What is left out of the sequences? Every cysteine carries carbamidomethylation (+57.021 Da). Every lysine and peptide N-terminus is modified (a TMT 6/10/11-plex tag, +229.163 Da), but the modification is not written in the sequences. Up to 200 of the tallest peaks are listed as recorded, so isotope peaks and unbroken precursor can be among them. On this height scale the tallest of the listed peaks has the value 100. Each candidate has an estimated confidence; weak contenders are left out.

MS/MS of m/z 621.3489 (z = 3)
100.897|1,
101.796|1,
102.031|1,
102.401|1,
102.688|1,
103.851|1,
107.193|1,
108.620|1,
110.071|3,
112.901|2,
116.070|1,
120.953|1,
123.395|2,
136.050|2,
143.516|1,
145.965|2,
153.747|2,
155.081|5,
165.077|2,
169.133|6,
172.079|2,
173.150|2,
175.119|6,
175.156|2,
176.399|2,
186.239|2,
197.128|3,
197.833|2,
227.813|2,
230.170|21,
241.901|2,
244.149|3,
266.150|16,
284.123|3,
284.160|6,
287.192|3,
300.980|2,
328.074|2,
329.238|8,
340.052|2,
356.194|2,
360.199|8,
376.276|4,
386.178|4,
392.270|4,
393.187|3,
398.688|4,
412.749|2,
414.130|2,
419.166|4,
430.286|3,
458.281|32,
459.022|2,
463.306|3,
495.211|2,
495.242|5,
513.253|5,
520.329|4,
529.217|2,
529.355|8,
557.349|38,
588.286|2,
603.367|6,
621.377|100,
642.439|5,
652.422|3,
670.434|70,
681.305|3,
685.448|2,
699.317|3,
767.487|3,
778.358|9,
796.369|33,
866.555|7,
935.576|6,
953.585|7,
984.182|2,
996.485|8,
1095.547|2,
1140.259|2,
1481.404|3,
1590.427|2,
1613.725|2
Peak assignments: [(110.071, "immonium H"), (155.081, "internal-PG"), (169.133, "internal-PV-CO"), (175.119, "y1"), (197.128, "internal-PV"), (230.170, "intact tag"), (266.150, "internal-PVS-H2O"), (284.123, "internal-PGE"), (284.160, "internal-PVS"), (329.238, "b1"), (360.199, "y3"), (398.688, "y7^2+"), (430.286, "a2"), (458.281, "b2"), (495.242, "y4-H2O"), (513.253, "y4"), (529.355, "a3"), (557.349, "b3"), (642.439, "a4"), (652.422, "b4-H2O"), (670.434, "b4"), (681.305, "y6-H2O"), (699.317, "y6"), (767.487, "b5"), (778.358, "y7-H2O"), (796.369, "y7"), (866.555, "b6"), (935.576, "b7-H2O"), (953.585, "b7"), (996.485, "y9"), (1095.547, "y10")]
Best match: VEVLPVSLPGEH[Oxidation]GQR
ID confidence: 90%
Mods: oxidation on H12
Elemental formula: C79[13C]4H137N22[15N]O25
Mass error: -0.6 ppm
Explained intensity: 61%
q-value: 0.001
Protein: Fibronectin (Fn1, P11276)
Position in protein: 938-952
Organism: Mus musculus
Stretches of unproven order: G10-E11, G13-Q14

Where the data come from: The sample is from Mus musculus. Recorded for this sample: strain: C57BL/6J; genotype: wild type. Proteins were proteolysed with trypsin. The peptides were measured on Orbitrap Fusion Lumos.